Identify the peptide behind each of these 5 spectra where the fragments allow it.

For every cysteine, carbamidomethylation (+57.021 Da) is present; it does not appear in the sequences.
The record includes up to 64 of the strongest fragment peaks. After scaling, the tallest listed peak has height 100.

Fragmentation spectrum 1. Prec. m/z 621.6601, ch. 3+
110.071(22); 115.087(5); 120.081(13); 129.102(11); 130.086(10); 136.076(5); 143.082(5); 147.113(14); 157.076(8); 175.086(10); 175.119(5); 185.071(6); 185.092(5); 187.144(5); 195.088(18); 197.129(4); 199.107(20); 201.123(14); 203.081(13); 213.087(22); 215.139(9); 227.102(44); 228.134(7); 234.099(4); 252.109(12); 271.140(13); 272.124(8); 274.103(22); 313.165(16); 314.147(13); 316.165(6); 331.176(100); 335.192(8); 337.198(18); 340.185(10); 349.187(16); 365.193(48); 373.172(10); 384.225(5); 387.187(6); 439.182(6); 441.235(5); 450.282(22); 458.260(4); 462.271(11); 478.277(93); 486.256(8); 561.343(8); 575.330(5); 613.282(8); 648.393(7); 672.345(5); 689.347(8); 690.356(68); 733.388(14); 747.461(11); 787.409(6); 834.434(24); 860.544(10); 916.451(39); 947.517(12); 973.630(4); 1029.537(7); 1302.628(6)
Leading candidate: HGGLLPDPEITGDVLW(ox)K [0.90]
Error: +0.6 ppm
Bond coverage: 14 of 16
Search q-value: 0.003
Peak identities:
110.071(22) <imm H>; 115.087(5) <unassigned>; 120.081(13) <unassigned>; 129.102(11) <y1-H2O>; 130.086(10) <y1-NH3>; 136.076(5) <unassigned>; 143.082(5) <unassigned>; 147.113(14) <y1>; 157.076(8) <unassigned>; 175.086(10) <unassigned>; 175.119(5) <unassigned>; 185.071(6) <unassigned>; 185.092(5) <int(PD-CO)>; 187.144(5) <int(IT-CO)>; 195.088(18) <b2>; 197.129(4) <int(IT-H2O)>; 199.107(20) <int(PE-CO)>; 201.123(14) <unassigned>; 203.081(13) <unassigned>; 213.087(22) <int(PD)>; 215.139(9) <int(IT)>; 227.102(44) <int(PE)>; 228.134(7) <int(GGL)>; 234.099(4) <b3-H2O>; 252.109(12) <b3>; 271.140(13) <unassigned>; 272.124(8) <int(GDV)>; 274.103(22) <int(TGD)>; 313.165(16) <unassigned>; 314.147(13) <unassigned>; 316.165(6) <int(LW(ox))>; 331.176(100) <y2-H2O>; 335.192(8) <unassigned>; 337.198(18) <a4>; 340.185(10) <int(PEI)>; 349.187(16) <y2>; 365.193(48) <b4>; 373.172(10) <int(TGDV)>; 384.225(5) <unassigned>; 387.187(6) <int(ITGD)>; 439.182(6) <int(PDPE)>; 441.235(5) <int(PEIT)>; 450.282(22) <a5>; 458.260(4) <unassigned>; 462.271(11) <y3>; 478.277(93) <b5>; 486.256(8) <unassigned>; 561.343(8) <y4>; 575.330(5) <b6>; 613.282(8) <int(PEITGD)>; 648.393(7) <unassigned>; 672.345(5) <b7-H2O>; 689.347(8) <unassigned>; 690.356(68) <b7>; 733.388(14) <y6>; 747.461(11) <unassigned>; 787.409(6) <b8>; 834.434(24) <y7>; 860.544(10) <unassigned>; 916.451(39) <b9>; 947.517(12) <y8>; 973.630(4) <unassigned>; 1029.537(7) <b10>; 1302.628(6) <b13>

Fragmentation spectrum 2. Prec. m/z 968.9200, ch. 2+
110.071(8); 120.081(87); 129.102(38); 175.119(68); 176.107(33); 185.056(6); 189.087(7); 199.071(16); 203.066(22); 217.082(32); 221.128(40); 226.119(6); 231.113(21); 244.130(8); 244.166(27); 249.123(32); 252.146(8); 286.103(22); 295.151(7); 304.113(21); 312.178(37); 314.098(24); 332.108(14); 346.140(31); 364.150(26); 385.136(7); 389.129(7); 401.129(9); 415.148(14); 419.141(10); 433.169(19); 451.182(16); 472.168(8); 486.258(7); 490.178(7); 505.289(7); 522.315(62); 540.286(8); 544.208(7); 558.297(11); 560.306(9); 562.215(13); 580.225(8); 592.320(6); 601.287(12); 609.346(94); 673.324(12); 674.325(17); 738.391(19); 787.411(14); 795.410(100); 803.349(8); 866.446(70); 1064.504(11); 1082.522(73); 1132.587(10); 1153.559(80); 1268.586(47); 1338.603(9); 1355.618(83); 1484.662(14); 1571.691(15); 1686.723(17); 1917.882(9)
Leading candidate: FTDSESDADTAGESPIHR as its M+2 isotope [0.90]
Bond coverage: 14 of 17
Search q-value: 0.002
Peak identities:
110.071(8) <imm H>; 120.081(87) <imm F>; 129.102(38) <unassigned>; 175.119(68) <y1>; 176.107(33) <unassigned>; 185.056(6) <int(DS-H2O)>; 189.087(7) <int(TD-CO)>; 199.071(16) <int(TD-H2O)>; 203.066(22) <int(DS)>; 217.082(32) <int(TD)>; 221.128(40) <a2>; 226.119(6) <unassigned>; 231.113(21) <b2-H2O>; 244.130(8) <unassigned>; 244.166(27) <unassigned>; 249.123(32) <b2>; 252.146(8) <unassigned>; 286.103(22) <int(TDS-H2O)>; 295.151(7) <y2-NH3>; 304.113(21) <int(TDS)>; 312.178(37) <y2>; 314.098(24) <int(DSE-H2O)>; 332.108(14) <int(DSE)>; 346.140(31) <b3-H2O>; 364.150(26) <b3>; 385.136(7) <unassigned>; 389.129(7) <int(SDAD)>; 401.129(9) <unassigned>; 415.148(14) <unassigned>; 419.141(10) <int(DSES)>; 433.169(19) <b4-H2O>; 451.182(16) <b4>; 472.168(8) <unassigned>; 486.258(7) <unassigned>; 490.178(7) <unassigned>; 505.289(7) <y4-NH3>; 522.315(62) <y4>; 540.286(8) <unassigned>; 544.208(7) <unassigned>; 558.297(11) <unassigned>; 560.306(9) <unassigned>; 562.215(13) <b5-H2O>; 580.225(8) <b5>; 592.320(6) <y5-NH3>; 601.287(12) <unassigned>; 609.346(94) <y5>; 673.324(12) <unassigned>; 674.325(17) <unassigned>; 738.391(19) <y6>; 787.411(14) <unassigned>; 795.410(100) <y7>; 803.349(8) <unassigned>; 866.446(70) <y8>; 1064.504(11) <y10-H2O>; 1082.522(73) <y10>; 1132.587(10) <unassigned>; 1153.559(80) <y11>; 1268.586(47) <y12>; 1338.603(9) <y13-NH3>; 1355.618(83) <y13>; 1484.662(14) <y14>; 1571.691(15) <y15>; 1686.723(17) <y16>; 1917.882(9) <unassigned>

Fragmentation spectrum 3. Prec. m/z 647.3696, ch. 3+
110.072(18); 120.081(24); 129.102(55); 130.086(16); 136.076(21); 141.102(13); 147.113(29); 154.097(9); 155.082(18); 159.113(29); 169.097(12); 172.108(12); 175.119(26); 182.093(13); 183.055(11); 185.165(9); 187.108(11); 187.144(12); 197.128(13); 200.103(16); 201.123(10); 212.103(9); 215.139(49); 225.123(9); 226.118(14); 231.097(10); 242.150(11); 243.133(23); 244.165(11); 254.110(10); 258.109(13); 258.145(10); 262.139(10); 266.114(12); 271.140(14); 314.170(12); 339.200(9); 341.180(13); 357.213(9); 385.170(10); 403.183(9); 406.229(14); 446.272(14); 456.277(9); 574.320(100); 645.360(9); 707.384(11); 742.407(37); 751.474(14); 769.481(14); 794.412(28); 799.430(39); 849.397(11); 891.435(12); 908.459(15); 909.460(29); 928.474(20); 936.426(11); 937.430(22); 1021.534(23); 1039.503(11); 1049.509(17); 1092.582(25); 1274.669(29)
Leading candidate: IKDVVLTIQEGPAPAGTTK as its M+2 isotope [0.99]
Bond coverage: 10 of 18
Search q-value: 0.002
Peak identities:
110.072(18) <unassigned>; 120.081(24) <unassigned>; 129.102(55) <y1-H2O>; 130.086(16) <y1-NH3>; 136.076(21) <unassigned>; 141.102(13) <unassigned>; 147.113(29) <y1>; 154.097(9) <unassigned>; 155.082(18) <unassigned>; 159.113(29) <unassigned>; 169.097(12) <unassigned>; 172.108(12) <unassigned>; 175.119(26) <unassigned>; 182.093(13) <unassigned>; 183.055(11) <unassigned>; 185.165(9) <unassigned>; 187.108(11) <unassigned>; 187.144(12) <unassigned>; 197.128(13) <unassigned>; 200.103(16) <unassigned>; 201.123(10) <unassigned>; 212.103(9) <unassigned>; 215.139(49) <unassigned>; 225.123(9) <unassigned>; 226.118(14) <int(GPA)>; 231.097(10) <unassigned>; 242.150(11) <unassigned>; 243.133(23) <unassigned>; 244.165(11) <unassigned>; 254.110(10) <unassigned>; 258.109(13) <unassigned>; 258.145(10) <unassigned>; 262.139(10) <unassigned>; 266.114(12) <unassigned>; 271.140(14) <unassigned>; 314.170(12) <int(DVV)>; 339.200(9) <b3-H2O>; 341.180(13) <unassigned>; 357.213(9) <b3>; 385.170(10) <unassigned>; 403.183(9) <unassigned>; 406.229(14) <y4>; 446.272(14) <unassigned>; 456.277(9) <b4>; 574.320(100) <y6>; 645.360(9) <y7>; 707.384(11) <unassigned>; 742.407(37) <y8>; 751.474(14) <b7-H2O>; 769.481(14) <b7>; 794.412(28) <unassigned>; 799.430(39) <y9>; 849.397(11) <unassigned>; 891.435(12) <unassigned>; 908.459(15) <unassigned>; 909.460(29) <unassigned>; 928.474(20) <y10>; 936.426(11) <unassigned>; 937.430(22) <unassigned>; 1021.534(23) <unassigned>; 1039.503(11) <y11-NH3>; 1049.509(17) <unassigned>; 1092.582(25) <unassigned>; 1274.669(29) <unassigned>

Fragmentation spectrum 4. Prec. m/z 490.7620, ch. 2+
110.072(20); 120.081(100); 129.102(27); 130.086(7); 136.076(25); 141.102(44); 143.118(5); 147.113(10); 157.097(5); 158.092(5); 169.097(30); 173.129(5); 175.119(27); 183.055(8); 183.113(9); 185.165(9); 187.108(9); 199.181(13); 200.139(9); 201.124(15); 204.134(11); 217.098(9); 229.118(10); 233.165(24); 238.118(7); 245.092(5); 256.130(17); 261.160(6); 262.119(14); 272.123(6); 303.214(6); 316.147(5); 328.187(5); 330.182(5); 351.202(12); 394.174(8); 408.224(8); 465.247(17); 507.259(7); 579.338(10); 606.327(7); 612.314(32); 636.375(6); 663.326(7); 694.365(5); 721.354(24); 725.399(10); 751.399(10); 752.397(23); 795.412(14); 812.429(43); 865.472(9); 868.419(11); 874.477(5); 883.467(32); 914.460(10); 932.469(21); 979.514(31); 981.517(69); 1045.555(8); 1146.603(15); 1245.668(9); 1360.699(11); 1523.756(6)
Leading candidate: PASIFGGFGK [0.99]
Error: -3.3 ppm
Bond coverage: 9 of 9
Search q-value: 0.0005
Peak identities:
110.072(20) <unassigned>; 120.081(100) <imm F>; 129.102(27) <y1-H2O>; 130.086(7) <y1-NH3>; 136.076(25) <unassigned>; 141.102(44) <a2>; 143.118(5) <unassigned>; 147.113(10) <y1>; 157.097(5) <unassigned>; 158.092(5) <unassigned>; 169.097(30) <b2>; 173.129(5) <int(SI-CO)>; 175.119(27) <unassigned>; 183.055(8) <unassigned>; 183.113(9) <int(SI-H2O)>; 185.165(9) <unassigned>; 187.108(9) <y2-NH3>; 199.181(13) <unassigned>; 200.139(9) <unassigned>; 201.124(15) <int(SI)>; 204.134(11) <y2>; 217.098(9) <unassigned>; 229.118(10) <unassigned>; 233.165(24) <int(IF-CO)>; 238.118(7) <b3-H2O>; 245.092(5) <unassigned>; 256.130(17) <b3>; 261.160(6) <int(IF)>; 262.119(14) <int(FGG)>; 272.123(6) <unassigned>; 303.214(6) <unassigned>; 316.147(5) <unassigned>; 328.187(5) <unassigned>; 330.182(5) <unassigned>; 351.202(12) <y3>; 394.174(8) <unassigned>; 408.224(8) <y4>; 465.247(17) <y5>; 507.259(7) <unassigned>; 579.338(10) <unassigned>; 606.327(7) <unassigned>; 612.314(32) <y6>; 636.375(6) <unassigned>; 663.326(7) <unassigned>; 694.365(5) <unassigned>; 721.354(24) <unassigned>; 725.399(10) <y7>; 751.399(10) <unassigned>; 752.397(23) <unassigned>; 795.412(14) <unassigned>; 812.429(43) <y8>; 865.472(9) <unassigned>; 868.419(11) <unassigned>; 874.477(5) <unassigned>; 883.467(32) <y9>; 914.460(10) <unassigned>; 932.469(21) <unassigned>; 979.514(31) <unassigned>; 981.517(69) <unassigned>; 1045.555(8) <unassigned>; 1146.603(15) <unassigned>; 1245.668(9) <unassigned>; 1360.699(11) <unassigned>; 1523.756(6) <unassigned>

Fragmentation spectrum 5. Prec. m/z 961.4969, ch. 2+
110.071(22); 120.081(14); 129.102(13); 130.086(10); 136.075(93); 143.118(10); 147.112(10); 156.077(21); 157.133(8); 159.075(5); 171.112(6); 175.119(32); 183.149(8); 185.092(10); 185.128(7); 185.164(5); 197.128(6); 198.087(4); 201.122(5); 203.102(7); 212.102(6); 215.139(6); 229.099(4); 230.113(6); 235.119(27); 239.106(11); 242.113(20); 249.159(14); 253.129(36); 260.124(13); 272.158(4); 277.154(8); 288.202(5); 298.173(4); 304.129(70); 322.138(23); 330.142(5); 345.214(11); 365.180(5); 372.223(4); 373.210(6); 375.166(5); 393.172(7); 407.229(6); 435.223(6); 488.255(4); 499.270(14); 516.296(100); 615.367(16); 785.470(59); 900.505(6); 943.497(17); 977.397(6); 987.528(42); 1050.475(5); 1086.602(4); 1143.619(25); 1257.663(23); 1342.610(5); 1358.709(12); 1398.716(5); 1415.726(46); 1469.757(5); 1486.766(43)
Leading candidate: GTYIAGTNGVSN(deam)GLVPMLR as its M+1 isotope [0.75]
Peak identities:
110.071(22) <unassigned>; 120.081(14) <unassigned>; 129.102(13) <unassigned>; 130.086(10) <unassigned>; 136.075(93) <imm Y>; 143.118(10) <int(GL-CO)>; 147.112(10) <unassigned>; 156.077(21) <unassigned>; 157.133(8) <int(IA-CO)>; 159.075(5) <b2>; 171.112(6) <int(GL)>; 175.119(32) <y1>; 183.149(8) <unassigned>; 185.092(10) <unassigned>; 185.128(7) <int(IA)>; 185.164(5) <unassigned>; 197.128(6) <int(VP)>; 198.087(4) <unassigned>; 201.122(5) <unassigned>; 203.102(7) <unassigned>; 212.102(6) <int(AGT-H2O)>; 215.139(6) <unassigned>; 229.099(4) <int(PM)>; 230.113(6) <int(AGT)>; 235.119(27) <unassigned>; 239.106(11) <unassigned>; 242.113(20) <unassigned>; 249.159(14) <int(YI-CO)>; 253.129(36) <unassigned>; 260.124(13) <unassigned>; 272.158(4) <unassigned>; 277.154(8) <int(YI)>; 288.202(5) <y2>; 298.173(4) <unassigned>; 304.129(70) <b3-H2O>; 322.138(23) <b3>; 330.142(5) <int(GTNG)>; 345.214(11) <unassigned>; 365.180(5) <unassigned>; 372.223(4) <unassigned>; 373.210(6) <unassigned>; 375.166(5) <unassigned>; 393.172(7) <unassigned>; 407.229(6) <a4>; 435.223(6) <b4>; 488.255(4) <b5-H2O>; 499.270(14) <y4-NH3>; 516.296(100) <y4>; 615.367(16) <y5>; 785.470(59) <y7>; 900.505(6) <y8>; 943.497(17) <unassigned>; 977.397(6) <unassigned>; 987.528(42) <y9>; 1050.475(5) <unassigned>; 1086.602(4) <y10>; 1143.619(25) <y11>; 1257.663(23) <y12>; 1342.610(5) <unassigned>; 1358.709(12) <y13>; 1398.716(5) <y14-NH3>; 1415.726(46) <y14>; 1469.757(5) <y15-NH3>; 1486.766(43) <y15>

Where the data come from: Organisms in this study: Spodoptera frugiperda and Trichoplusia ni. Cell pellets lysed by sonication in RapiGest, reduced/alkylated, TCA precipitated, LysC/trypsin digested, HLB desalted, offline high-pH RP fractionation into 10 pooled fractions; nanoLC-MS/MS DDA HCD on Orbitrap Fusion Lumos. Peptides were produced with trypsin as the protease. Processing: isotope clusters collapsed and converted to charge 1; other peaks left as measured.